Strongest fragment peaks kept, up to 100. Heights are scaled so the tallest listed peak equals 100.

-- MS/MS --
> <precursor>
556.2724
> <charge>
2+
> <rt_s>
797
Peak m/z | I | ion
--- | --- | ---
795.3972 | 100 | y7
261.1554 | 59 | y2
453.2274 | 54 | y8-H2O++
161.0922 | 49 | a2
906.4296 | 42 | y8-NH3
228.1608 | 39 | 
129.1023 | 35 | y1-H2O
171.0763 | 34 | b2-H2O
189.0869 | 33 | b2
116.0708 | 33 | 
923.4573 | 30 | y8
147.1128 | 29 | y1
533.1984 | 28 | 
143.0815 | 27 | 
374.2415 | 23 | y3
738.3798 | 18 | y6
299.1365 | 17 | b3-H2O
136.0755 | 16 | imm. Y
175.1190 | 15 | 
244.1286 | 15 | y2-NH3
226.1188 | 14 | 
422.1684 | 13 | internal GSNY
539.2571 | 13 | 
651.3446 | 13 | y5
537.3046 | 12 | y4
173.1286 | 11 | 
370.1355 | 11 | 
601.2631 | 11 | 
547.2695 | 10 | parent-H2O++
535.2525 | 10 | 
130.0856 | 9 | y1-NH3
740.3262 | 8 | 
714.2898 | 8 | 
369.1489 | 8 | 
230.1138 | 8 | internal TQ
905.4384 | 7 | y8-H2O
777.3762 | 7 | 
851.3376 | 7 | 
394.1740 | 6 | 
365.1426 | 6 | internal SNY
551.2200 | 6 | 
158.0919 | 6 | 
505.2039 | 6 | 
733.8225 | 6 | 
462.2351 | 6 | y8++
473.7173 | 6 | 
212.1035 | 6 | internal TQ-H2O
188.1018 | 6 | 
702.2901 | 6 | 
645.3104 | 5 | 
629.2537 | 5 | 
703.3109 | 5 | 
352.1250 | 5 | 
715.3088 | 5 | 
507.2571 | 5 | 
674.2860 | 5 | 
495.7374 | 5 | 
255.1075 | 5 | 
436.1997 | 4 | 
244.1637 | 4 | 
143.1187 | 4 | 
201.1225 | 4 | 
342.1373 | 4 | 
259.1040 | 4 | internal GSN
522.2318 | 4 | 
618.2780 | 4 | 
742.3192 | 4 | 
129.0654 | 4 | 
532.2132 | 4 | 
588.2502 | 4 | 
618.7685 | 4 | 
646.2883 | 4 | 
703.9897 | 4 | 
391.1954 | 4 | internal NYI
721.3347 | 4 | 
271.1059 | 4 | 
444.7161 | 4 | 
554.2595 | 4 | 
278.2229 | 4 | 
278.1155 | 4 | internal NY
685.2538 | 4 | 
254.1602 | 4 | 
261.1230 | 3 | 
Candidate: STQGSNYINK 99%
Modifications: none
Protein: Clusterin (CLU, Q29482)
Specificity: one end was not made by the enzyme

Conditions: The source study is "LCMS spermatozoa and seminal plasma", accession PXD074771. The material is from Equus caballus. The sample: material: seminal plasma. Cleavage enzyme: trypsin. Spectra from Q Exactive HF, fragmentation method HCD.